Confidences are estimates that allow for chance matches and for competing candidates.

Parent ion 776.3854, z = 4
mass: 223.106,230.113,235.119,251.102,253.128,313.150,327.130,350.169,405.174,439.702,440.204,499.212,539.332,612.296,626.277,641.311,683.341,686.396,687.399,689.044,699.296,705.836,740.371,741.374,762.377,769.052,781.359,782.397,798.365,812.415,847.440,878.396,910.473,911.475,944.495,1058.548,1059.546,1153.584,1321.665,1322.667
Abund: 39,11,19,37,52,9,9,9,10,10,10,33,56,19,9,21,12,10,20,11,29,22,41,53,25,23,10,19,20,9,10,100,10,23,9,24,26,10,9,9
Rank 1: SYVEGYVPSQADLAVLEGFAKPPSDQTPH
How sure: probable, 90%
PTMs: none; Theoretical neutral mass: 3101.4982 Da; Precursor mass error: +4.6 ppm; Bond coverage: 9 of 28; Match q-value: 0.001; From protein: Elongation factor 1-beta (NEZAVI_LOCUS13767, A0A9P0HPP7); Position in protein: 23-51; Neutral mass: 3101.512 Da; Specificity: one end was not made by the enzyme; Order not shown by the fragments: S1-Y2, E4-Y6, P8-V15, G18-K21, P22-T27, P28-H29
Assigned peaks: a2 (223.11), internal-QT (230.11), y2-H2O (235.12), b2 (251.10), y2 (253.13), internal-PSQ (313.15), b3 (350.17), internal-EGFA (405.17), y8²⁺ (439.70), y8²⁺ isotope (440.20), internal-PSQAD (499.21), internal-PSQADL (612.30), internal-PPSDQT (626.28), y12²⁺ (641.31), b6 (699.30), y13²⁺ (705.84), y14²⁺ (762.38), y22³⁺ (769.05), b7 (798.37), y8 (878.40)

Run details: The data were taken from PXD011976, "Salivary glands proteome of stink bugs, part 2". Species of origin: Nezara viridula. Salivary glands from four mature females dissected, crushed and sonicated in extraction buffer; reduced, alkylated, cleaned up with a 2D Clean-Up Kit, digested in solution with trypsin; LC-MS/MS on Q Exactive Plus, positive ion mode. Sample details: material: salivary glands; sex and stage: mature female; extract: soluble protein extract, trypsin digest. enzyme=trypsin. MS/MS acquired on Q Exactive Plus.